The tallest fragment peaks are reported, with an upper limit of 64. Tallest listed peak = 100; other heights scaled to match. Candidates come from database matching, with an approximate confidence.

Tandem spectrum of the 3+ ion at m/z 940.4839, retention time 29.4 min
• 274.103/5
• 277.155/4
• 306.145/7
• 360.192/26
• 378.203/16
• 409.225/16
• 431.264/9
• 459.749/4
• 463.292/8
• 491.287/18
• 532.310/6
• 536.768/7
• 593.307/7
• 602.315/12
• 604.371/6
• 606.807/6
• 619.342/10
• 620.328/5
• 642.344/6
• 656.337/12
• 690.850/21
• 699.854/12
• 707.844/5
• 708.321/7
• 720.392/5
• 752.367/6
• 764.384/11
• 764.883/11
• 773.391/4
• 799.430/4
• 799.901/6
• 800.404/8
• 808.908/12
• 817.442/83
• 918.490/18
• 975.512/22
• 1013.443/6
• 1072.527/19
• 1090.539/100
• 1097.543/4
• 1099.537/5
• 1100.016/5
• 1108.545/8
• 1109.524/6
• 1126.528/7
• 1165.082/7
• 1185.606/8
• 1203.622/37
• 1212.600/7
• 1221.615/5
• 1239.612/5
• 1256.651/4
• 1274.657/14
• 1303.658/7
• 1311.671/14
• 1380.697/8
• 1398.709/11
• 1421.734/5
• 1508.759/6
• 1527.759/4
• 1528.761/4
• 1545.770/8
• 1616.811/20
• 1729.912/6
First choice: LTYLINQDHNVSFALN(+0.98)GTPTSTGGLGK (prob. 0.90)
Formula: C124H195N33O42; Precursor mass error: +5.7 ppm; Bond coverage: 16 of 26; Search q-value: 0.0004; Neutral mass: 2818.430 Da; Stretches of unproven order: L1-Y3, N6-N10, G23-K27
Peaks accounted for:
• 274.103/5 <int N(+0.98)GT>
• 277.155/4 <int YL>
• 306.145/7 <int SFA>
• 360.192/26 <b3-H2O>
• 378.203/16 <b3>
• 409.225/16 <y9 2+>
• 431.264/9 <y5>
• 459.749/4 <y10 2+>
• 463.292/8 <a4>
• 491.287/18 <b4>
• 532.310/6 <y6>
• 536.768/7 <y12-H2O 2+>
• 593.307/7 <y13-H2O 2+>
• 602.315/12 <y13 2+>
• 604.371/6 <b5>
• 606.807/6 <b10 2+>
• 619.342/10 <y7>
• 620.328/5 <?>
• 642.344/6 <?>
• 656.337/12 <b11 2+>
• 690.850/21 <b12-H2O 2+>
• 699.854/12 <b12 2+>
• 707.844/5 <?>
• 708.321/7 <?>
• 720.392/5 <y8>
• 752.367/6 <?>
• 764.384/11 <b13-H2O 2+>
• 764.883/11 <b13-NH3 2+>
• 773.391/4 <b13 2+>
• 799.430/4 <y9-H2O>
• 799.901/6 <b14-H2O 2+>
• 800.404/8 <b14-H2O 2+ 13C>
• 808.908/12 <b14 2+>
• 817.442/83 <y9>
• 918.490/18 <y10>
• 975.512/22 <y11>
• 1013.443/6 <?>
• 1072.527/19 <y12-H2O>
• 1090.539/100 <y12>
• 1097.543/4 <?>
• 1099.537/5 <y22-H2O 2+>
• 1100.016/5 <y22-NH3 2+>
• 1108.545/8 <?>
• 1109.524/6 <?>
• 1126.528/7 <?>
• 1165.082/7 <y23 2+>
• 1185.606/8 <y13-H2O>
• 1203.622/37 <y13>
• 1212.600/7 <b10>
• 1221.615/5 <y24 2+>
• 1239.612/5 <?>
• 1256.651/4 <y14-H2O>
• 1274.657/14 <y14>
• 1303.658/7 <?>
• 1311.671/14 <b11>
• 1380.697/8 <b12-H2O>
• 1398.709/11 <b12>
• 1421.734/5 <y15>
• 1508.759/6 <y16>
• 1527.759/4 <b13-H2O>
• 1528.761/4 <b13-H2O 13C>
• 1545.770/8 <b13>
• 1616.811/20 <b14>
• 1729.912/6 <?>

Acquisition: Material from Myxococcus xanthus DK 1622 was analysed. Experimental condition: strain: DK1622 background; material: cells. Proteins were subjected to digestion with trypsin. The spectra come from Orbitrap Exploris 480, and fragmentation was by HCD.